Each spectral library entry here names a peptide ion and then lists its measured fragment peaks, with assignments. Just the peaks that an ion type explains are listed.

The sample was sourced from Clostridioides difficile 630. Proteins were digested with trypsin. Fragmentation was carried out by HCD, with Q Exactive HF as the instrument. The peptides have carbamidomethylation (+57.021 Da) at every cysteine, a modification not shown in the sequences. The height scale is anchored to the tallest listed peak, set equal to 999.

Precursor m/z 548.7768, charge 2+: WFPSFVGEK
(763.399, 999) y7
(306.160, 570) a2
(159.092, 269) W immonium
(333.177, 239) y3
(666.346, 207) y6
(332.161, 204) int FPS
(120.081, 192) F immonium
(432.244, 170) y4
(382.204, 153) y7++
(579.314, 138) y5
(129.102, 135) y1-H2O
(314.150, 121) int FPS-H2O
(910.467, 99) y8
(147.113, 95) y1
(157.097, 94) int VG
(431.229, 81) int PSFV
(617.292, 78) int PSFVGE
(185.092, 70) int PS
(745.392, 59) y7-H2O
(167.081, 44) int PS-H2O
(334.155, 42) b2
(304.166, 37) int FVG
(130.086, 34) y1-NH3
(276.156, 33) y2
Confidence in the match: near certain, 99%